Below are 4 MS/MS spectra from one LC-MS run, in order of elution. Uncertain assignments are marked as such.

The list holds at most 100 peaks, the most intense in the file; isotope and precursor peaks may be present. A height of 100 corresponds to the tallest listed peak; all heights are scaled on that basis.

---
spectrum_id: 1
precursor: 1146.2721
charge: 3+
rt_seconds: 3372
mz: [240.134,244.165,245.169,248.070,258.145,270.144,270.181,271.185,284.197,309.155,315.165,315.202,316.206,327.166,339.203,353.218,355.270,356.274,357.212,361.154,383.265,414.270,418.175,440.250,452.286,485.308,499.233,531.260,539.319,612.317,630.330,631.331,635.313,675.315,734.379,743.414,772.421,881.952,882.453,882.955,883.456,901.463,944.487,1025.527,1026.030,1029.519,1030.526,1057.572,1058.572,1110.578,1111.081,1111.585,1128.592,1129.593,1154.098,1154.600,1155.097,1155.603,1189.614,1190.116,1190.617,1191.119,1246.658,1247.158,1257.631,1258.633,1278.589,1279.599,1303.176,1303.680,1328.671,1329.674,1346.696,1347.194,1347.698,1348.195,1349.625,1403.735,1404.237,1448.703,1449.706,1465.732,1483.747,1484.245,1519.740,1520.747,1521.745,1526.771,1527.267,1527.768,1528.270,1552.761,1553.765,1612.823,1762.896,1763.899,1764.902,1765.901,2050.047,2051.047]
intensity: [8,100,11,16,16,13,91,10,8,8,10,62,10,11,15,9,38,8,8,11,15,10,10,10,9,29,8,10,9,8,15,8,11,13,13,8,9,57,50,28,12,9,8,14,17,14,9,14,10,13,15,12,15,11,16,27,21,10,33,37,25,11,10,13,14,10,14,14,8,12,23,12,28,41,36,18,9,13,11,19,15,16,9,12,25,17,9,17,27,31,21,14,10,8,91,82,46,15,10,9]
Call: VLGISC[Carbamidomethyl]ISNLASGISSIPLSHAEVQETADAVAPK via the M+2 peak
Certainty: 0.99
Modified residues: carbamidomethylation on C6
Theoretical neutral mass: 3433.7763 Da
Cleavages seen: 22 of 33
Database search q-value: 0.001
Measured neutral mass: 3435.794 Da (M+2 peak)
Peak labels: 244.165 (y2), 315.202 (y3), 414.270 (y4), 485.308 (y5), 772.421 (y8), 901.463 (y9), 1029.519 (y10), 1257.631 (y12), 1328.671 (y13), 1465.732 (y14), 1552.761 (y15), 1762.896 (y17), 881.952 (y17++), 2050.047 (y20), 1025.527 (y20++), 1110.578 (y22++), 1189.614 (y24++), 1303.176 (y26++), 1346.696 (y27++), 1526.771 (y30++), 270.181 (b3), 383.265 (b4), 630.330 (b6), 743.414 (b7), 944.487 (b9), 1057.572 (b10), 1154.098 (b23++), 1448.703 (y14-NH3), 452.286 (b5-H2O), 612.317 (b6-H2O), 355.270 (a4), 240.134 (int GIS-H2O), 248.070 (int SC[Carbamidomethyl]), 258.145 (int GIS), 284.197 (int LGI), 315.165 (int ISN), 339.203 (int AVAP), 361.154 (int ISC[Carbamidomethyl]), 418.175 (int GISC[Carbamidomethyl]), 635.313 (int PLSHAE), 245.169 (y2 13C), 271.185 (b3 13C), 316.206 (y3 13C), 356.274 (a4 13C), 631.331 (b6 13C), 882.453 (y17++ 13C), 882.955 (y17++ 13C2), 883.456 (y17++ 13C3), 1026.030 (y20++ 13C), 1030.526 (y10 13C), 1058.572 (b10 13C), 1111.081 (y22++ 13C), 1111.585 (y22++ 13C2), 1154.600 (b23++ 13C), 1155.097 (b23++ 13C2), 1155.603 (b23++ 13C3), 1190.116 (y24++ 13C), 1190.617 (y24++ 13C2), 1191.119 (y24++ 13C3), 1258.633 (y12 13C), 1303.680 (y26++ 13C), 1329.674 (y13 13C), 1347.194 (y27++ 13C), 1347.698 (y27++ 13C2), 1348.195 (y27++ 13C3), 1449.706 (y14-NH3 13C), 1527.267 (y30++ 13C), 1527.768 (y30++ 13C2), 1528.270 (y30++ 13C3), 1553.765 (y15 13C), 1763.899 (y17 13C), 1764.902 (y17 13C2), 1765.901 (y17 13C3), 2051.047 (y20 13C)

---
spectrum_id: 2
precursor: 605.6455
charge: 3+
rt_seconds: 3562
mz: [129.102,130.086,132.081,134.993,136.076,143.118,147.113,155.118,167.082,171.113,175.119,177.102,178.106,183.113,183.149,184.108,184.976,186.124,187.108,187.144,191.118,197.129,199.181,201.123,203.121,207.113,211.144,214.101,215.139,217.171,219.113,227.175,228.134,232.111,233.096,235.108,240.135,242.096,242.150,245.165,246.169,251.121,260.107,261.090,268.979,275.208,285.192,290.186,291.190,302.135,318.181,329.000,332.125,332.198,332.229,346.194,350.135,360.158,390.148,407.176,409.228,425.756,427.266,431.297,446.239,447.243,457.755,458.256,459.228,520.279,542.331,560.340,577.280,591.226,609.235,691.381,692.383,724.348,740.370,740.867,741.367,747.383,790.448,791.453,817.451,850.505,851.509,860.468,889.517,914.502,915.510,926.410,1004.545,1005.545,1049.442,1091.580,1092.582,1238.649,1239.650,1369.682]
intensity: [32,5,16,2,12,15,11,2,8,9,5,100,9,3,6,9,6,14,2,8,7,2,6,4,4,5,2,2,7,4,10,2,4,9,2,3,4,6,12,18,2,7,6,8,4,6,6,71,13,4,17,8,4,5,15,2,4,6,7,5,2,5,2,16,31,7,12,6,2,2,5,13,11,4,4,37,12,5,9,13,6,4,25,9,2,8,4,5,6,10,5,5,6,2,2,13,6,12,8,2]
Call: [Carbamidomethyl]-FIQMFSDVVMEVGKK
Certainty: 0.75
Measured neutral mass: 1813.915 Da
Peak labels: 147.113 (y1), 275.208 (y2), 332.229 (y3), 431.297 (y4), 560.340 (y5), 691.381 (y6), 346.194 (y6++), 790.448 (y7), 889.517 (y8), 1004.545 (y9), 1091.580 (y10), 1238.649 (y11), 1369.682 (y12), 318.181 (b2), 446.239 (b3), 577.280 (b4), 724.348 (b5), 926.410 (b7), 129.102 (y1-H2O), 130.086 (y1-NH3), 542.331 (y5-H2O), 740.370 (y13-H2O++), 740.867 (y13-NH3++), 177.102 (a1), 290.186 (a2), 186.124 (int GK), 207.113 (int FS-CO), 232.111 (int QM-CO), 233.096 (int ME-CO), 235.108 (int FS), 242.150 (int IQ), 260.107 (int QM), 261.090 (int ME), 285.192 (int VGK), 302.135 (int SDV), 332.125 (int FSD-H2O), 350.135 (int FSD), 360.158 (int VME), 407.176 (int QMF), 459.228 (int VVME), 178.106 (a1 13C), 291.190 (a2 13C), 447.243 (b3 13C), 692.383 (y6 13C), 741.367 (y13-NH3++ 13C), 791.453 (y7 13C), 1005.545 (y9 13C), 1092.582 (y10 13C), 1239.650 (y11 13C)

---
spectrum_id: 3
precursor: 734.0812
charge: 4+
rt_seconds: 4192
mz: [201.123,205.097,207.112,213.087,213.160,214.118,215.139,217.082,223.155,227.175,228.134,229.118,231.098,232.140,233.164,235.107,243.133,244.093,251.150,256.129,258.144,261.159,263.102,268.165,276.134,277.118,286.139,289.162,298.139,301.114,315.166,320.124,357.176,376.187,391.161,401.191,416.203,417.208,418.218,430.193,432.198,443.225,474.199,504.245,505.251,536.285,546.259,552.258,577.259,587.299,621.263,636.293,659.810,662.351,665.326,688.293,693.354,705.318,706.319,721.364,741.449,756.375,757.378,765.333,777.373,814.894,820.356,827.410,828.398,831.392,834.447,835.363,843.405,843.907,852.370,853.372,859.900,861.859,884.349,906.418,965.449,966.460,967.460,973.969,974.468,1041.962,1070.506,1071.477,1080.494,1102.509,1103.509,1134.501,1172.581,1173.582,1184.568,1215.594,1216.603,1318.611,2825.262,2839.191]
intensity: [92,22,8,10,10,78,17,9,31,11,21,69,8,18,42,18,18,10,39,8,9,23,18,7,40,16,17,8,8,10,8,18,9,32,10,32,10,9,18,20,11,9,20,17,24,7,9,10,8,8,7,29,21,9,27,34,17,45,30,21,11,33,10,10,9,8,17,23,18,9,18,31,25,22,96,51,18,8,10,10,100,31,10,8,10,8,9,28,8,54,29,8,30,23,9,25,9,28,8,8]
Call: unidentified
Measured neutral mass: 2932.296 Da

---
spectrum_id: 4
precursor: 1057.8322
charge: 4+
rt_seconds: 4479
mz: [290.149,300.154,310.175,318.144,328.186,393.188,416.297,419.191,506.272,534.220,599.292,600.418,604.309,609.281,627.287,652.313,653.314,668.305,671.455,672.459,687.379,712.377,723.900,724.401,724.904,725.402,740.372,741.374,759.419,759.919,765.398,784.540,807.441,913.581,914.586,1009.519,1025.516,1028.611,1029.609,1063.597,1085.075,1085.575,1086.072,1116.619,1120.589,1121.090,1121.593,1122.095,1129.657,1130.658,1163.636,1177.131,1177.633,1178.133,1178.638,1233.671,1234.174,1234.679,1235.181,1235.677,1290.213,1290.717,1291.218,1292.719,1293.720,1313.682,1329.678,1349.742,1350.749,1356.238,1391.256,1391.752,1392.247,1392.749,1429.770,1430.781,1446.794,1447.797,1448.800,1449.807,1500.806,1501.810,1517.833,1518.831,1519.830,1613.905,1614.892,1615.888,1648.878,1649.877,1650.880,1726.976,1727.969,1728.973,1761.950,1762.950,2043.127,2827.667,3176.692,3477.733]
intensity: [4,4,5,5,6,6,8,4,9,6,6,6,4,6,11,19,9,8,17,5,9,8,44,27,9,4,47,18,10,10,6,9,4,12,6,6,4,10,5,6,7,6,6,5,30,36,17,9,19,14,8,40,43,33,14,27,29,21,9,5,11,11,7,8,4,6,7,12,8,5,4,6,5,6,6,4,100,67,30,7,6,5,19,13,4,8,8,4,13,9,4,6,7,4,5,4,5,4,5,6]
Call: YAPASHIPIISPADALLHSVDAIIIMAPGYTDEIAAIIKR via the M+1 peak
Certainty: 0.99
Modified residues: none
Theoretical neutral mass: 4226.2813 Da
Cleavages seen: 19 of 39
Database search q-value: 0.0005
Measured neutral mass: 4227.300 Da (M+1 peak)
Peak labels: 416.297 (y3), 600.418 (y5), 671.455 (y6), 784.540 (y7), 913.581 (y8), 1028.611 (y9), 1129.657 (y10), 1292.719 (y11), 1349.742 (y12), 1446.794 (y13), 723.900 (y13++), 1517.833 (y14), 759.419 (y14++), 1648.878 (y15), 1761.950 (y16), 627.287 (b6), 740.372 (b7), 1063.597 (b10), 1085.075 (b21++), 1120.589 (b22++), 1177.131 (b23++), 1233.671 (b24++), 1290.213 (b25++), 1391.256 (b27++), 1429.770 (y13-NH3), 1500.806 (y14-NH3), 609.281 (b6-H2O), 599.292 (a6), 712.377 (a7), 300.154 (int DAL), 318.144 (int PGY), 393.188 (int PASH), 419.191 (int PGYT), 506.272 (int PASHI), 534.220 (int PGYTD), 672.459 (y6 13C), 724.401 (y13++ 13C), 724.904 (y13++ 13C2), 725.402 (y13++ 13C3), 741.374 (b7 13C), 759.919 (y14++ 13C), 914.586 (y8 13C), 1029.609 (y9 13C), 1085.575 (b21++ 13C), 1086.072 (b21++ 13C2), 1121.090 (b22++ 13C), 1121.593 (b22++ 13C2), 1122.095 (b22++ 13C3), 1130.658 (y10 13C), 1177.633 (b23++ 13C), 1178.133 (b23++ 13C2), 1178.638 (b23++ 13C3), 1234.174 (b24++ 13C), 1234.679 (b24++ 13C2), 1235.181 (b24++ 13C3), 1290.717 (b25++ 13C), 1291.218 (b25++ 13C2), 1293.720 (y11 13C), 1350.749 (y12 13C), 1391.752 (b27++ 13C), 1392.247 (b27++ 13C2), 1392.749 (b27++ 13C3), 1430.781 (y13-NH3 13C), 1447.797 (y13 13C), 1448.800 (y13 13C2), 1449.807 (y13 13C3), 1501.810 (y14-NH3 13C), 1518.831 (y14 13C), 1519.830 (y14 13C2), 1649.877 (y15 13C), 1650.880 (y15 13C2), 1762.950 (y16 13C)

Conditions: Sample species: Roseburia intestinalis L1-82. The study asks how the gut Firmicute Roseburia intestinalis degrades dietary β-mannans. Cultures grown on YCFA with glucose or acetylated galactoglucomannan (AcGGM) as sole carbon source were compared by label-free proteomics of gel-fractionated proteins. Digestion enzyme: trypsin. Instrument = Q Exactive; fragmentation = HCD.